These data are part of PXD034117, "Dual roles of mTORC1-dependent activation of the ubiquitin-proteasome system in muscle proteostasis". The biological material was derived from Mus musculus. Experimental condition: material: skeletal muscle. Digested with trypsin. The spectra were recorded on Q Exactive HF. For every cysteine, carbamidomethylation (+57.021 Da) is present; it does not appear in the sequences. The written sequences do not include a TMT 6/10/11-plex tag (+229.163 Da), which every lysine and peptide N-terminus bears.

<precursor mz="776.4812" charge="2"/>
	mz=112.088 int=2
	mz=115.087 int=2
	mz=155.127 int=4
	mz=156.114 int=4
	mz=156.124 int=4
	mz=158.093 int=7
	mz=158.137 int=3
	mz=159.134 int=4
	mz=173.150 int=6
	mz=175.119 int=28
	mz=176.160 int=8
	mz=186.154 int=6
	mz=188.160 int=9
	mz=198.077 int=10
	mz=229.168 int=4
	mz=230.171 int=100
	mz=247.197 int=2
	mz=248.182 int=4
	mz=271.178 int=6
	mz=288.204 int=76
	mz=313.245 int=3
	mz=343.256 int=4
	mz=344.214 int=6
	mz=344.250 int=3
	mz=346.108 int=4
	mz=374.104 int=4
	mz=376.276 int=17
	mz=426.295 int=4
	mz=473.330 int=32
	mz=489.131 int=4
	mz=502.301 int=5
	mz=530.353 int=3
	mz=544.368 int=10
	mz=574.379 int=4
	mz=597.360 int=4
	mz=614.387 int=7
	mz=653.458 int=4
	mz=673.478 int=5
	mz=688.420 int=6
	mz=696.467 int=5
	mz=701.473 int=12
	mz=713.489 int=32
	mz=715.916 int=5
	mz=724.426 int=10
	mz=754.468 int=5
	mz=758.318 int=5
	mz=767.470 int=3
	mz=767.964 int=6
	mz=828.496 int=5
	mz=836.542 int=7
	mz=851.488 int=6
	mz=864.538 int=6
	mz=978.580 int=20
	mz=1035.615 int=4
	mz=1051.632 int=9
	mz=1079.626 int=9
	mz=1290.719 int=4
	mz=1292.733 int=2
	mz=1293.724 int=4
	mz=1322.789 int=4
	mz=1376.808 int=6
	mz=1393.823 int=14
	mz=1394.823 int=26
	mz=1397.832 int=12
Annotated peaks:
| m/z | ion |
|---|---|
| 376.276 | y1+ |
| 473.330 | y2+ |
| 574.379 | y3+ |
| 688.420 | y4+ |
| 851.488 | y5+ |
| 344.214 | b1+ |
| 701.473 | b2+ |
| 864.538 | b3+ |
| 978.580 | b4+ |
| 1079.626 | b5+ |
| 673.478 | a2+ |
| 836.542 | a3+ |
| 1051.632 | a5+ |
| 767.470 | parent-H2O++ |
| 767.964 | parent-NH3++ |
| 230.171 | intact tag |
Peptide call: NKYNTPK
Confidence in the match: very high, 99%
Modifications: only the fixed ones; Chemical formula: C62[13C]12H121N14[15N]3O18; Theoretical neutral mass: 1550.9389 Da; Share of listed intensity explained: 39%; Bond coverage: 6 of 6; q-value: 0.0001; Measured neutral mass: 1550.948 Da; Stretches of unproven order: none